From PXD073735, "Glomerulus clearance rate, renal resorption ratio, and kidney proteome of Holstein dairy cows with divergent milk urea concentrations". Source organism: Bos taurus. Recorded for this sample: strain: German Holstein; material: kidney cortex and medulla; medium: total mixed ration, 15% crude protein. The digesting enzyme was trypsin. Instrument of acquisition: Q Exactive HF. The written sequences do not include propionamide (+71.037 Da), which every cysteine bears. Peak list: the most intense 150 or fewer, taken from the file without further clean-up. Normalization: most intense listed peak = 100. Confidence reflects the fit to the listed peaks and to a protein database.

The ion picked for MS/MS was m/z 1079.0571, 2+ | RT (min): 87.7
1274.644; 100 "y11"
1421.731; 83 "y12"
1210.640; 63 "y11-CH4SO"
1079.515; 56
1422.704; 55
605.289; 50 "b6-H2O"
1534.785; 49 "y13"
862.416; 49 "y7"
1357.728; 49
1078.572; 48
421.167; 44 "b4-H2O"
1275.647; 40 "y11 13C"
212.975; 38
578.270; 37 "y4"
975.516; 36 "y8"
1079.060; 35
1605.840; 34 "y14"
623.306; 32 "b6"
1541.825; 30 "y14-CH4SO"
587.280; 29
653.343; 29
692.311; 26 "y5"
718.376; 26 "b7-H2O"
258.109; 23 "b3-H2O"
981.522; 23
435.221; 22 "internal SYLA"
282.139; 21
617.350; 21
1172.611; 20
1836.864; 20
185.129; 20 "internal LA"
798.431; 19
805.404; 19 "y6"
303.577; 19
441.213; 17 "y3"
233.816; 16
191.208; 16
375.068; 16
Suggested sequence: TSSYLALFGEILGLNHFM[Oxidation]K (confident)
Modifications: oxidation on M18
Formula: C100H153N23O28S
Calculated mass: 2156.0976 Da
Precursor error: +0.9 ppm
Intensity explained: 60%
Bond coverage: 10 of 18
Organism: Bos taurus
Measured neutral mass: 2156.100 Da
Order not shown by the fragments: T1-L5, G9-I11, F17-K19